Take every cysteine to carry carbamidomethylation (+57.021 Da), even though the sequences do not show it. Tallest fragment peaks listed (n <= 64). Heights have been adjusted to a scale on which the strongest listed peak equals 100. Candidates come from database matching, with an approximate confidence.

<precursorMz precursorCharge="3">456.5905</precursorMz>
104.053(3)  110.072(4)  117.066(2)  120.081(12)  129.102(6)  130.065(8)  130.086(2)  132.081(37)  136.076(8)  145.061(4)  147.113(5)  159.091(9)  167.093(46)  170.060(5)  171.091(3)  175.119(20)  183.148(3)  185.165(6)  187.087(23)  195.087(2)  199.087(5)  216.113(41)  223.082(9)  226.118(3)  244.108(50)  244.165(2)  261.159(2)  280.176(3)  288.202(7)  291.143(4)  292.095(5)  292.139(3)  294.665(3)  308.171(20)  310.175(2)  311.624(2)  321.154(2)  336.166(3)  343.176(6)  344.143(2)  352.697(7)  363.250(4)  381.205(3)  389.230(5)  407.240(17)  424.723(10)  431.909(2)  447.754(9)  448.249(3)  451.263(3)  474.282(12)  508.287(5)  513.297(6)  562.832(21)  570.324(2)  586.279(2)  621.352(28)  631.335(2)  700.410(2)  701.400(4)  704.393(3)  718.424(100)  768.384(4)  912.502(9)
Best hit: DKVQDVLFLYK
ID confidence: 90%
Next best: none found
Modified residues: none; Molecular formula: C65H102N14O18; Error: +0.0 ppm; Bonds covered: 7 of 10; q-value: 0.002; Taxon: Mus musculus; Neutral mass: 1366.750 Da
Annotated peaks: 120.081 is F immonium, 129.102 is y1-H2O, 130.086 is y1-NH3, 136.076 is Y immonium, 147.113 is y1, 226.118 is b2-H2O, 310.175 is y2, 343.176 is b6(2+), 513.297 is y8(2+), 562.832 is y9(2+), 570.324 is y4, 586.279 is b5

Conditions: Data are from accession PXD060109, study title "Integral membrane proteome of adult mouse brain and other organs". Sample species: Mus musculus. Experimental condition: genotype: wild type; material: heart; extract: integral membrane fraction (carbonate-extracted); time: adult. Digestion enzyme: trypsin.